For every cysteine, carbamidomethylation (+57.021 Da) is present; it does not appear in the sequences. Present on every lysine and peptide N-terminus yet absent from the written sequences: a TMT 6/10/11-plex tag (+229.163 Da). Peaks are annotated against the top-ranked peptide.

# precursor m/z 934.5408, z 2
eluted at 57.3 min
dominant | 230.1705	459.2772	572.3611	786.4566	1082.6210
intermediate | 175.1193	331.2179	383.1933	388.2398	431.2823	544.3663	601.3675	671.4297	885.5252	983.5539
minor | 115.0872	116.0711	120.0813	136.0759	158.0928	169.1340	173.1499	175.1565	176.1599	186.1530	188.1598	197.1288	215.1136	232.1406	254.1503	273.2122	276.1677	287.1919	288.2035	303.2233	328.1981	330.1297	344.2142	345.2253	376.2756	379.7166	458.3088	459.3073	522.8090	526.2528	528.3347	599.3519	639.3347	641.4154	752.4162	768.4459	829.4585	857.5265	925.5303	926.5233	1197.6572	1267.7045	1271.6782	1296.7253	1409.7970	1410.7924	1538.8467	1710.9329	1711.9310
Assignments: 175.1193 = y1+ +R, 232.1406 = y2+ +G, 345.2253 = y3+ +L, 458.3088 = y4+ +L, 601.3675 = y5+ +E(+14.02), 983.5539 = y9+, 1082.6210 = y10+ +V, 1197.6572 = y11+ +D, 1296.7253 = y12+ +V, 1409.7970 = y13+ +I, 331.2179 = b1+ +T, 388.2398 = b2+ +G, 459.2772 = b3+ +A, 572.3611 = b4+ +I, 671.4297 = b5+ +V, 786.4566 = b6+ +D, 885.5252 = b7+ +V, 1267.7045 = b11+, 158.0928 = y1-NH3+, 215.1136 = y2-NH3+, 328.1981 = y3-NH3+, 768.4459 = b6-H2O+, 303.2233 = a1+, 431.2823 = a3+, 544.3663 = a4+, 857.5265 = a7+, 925.5303 = p-H2O++, 169.1340 = internal VP-CO, 197.1288 = internal VP, 254.1503 = internal PVG, 330.1297 = internal GEE(+14.02), 383.1933 = internal PVGE, 526.2528 = internal PVGEE(+14.02), 639.3347 = internal PVGEE(+14.02)L, 230.1705 = whole tag
What it could be:
#1 TGAIVDVPVGEE(+14.02)LLGR [high, 90%]
Modifications: methylation on E12
Elemental formula: C80[13C]4H143N20[15N]O26
Precursor mass error: +2.8 ppm
Bond coverage: 12 of 15
Protein match: ATP synthase F(1) complex subunit alpha, mitochondrial (Atp5f1a, Q03265)
Location: 134-149
Species: Mus musculus
Residues whose order the peaks leave open: P8-E11

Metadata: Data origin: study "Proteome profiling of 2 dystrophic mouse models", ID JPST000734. Organism of origin: Mus musculus. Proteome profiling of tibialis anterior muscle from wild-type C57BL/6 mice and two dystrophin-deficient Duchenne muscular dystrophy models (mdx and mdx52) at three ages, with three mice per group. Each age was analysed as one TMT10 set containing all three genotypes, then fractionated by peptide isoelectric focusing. The sample: strain: C57BL/6 background; material: tibialis anterior muscle; health: mixed: healthy and Duchenne muscular dystrophy models; multiplexed genotypes: wild type, mdx, mdx52 (3 mice each); fraction: IEF fraction 40. Protein cleavage by trypsin. Instrument: Q Exactive; fragmentation: HCD.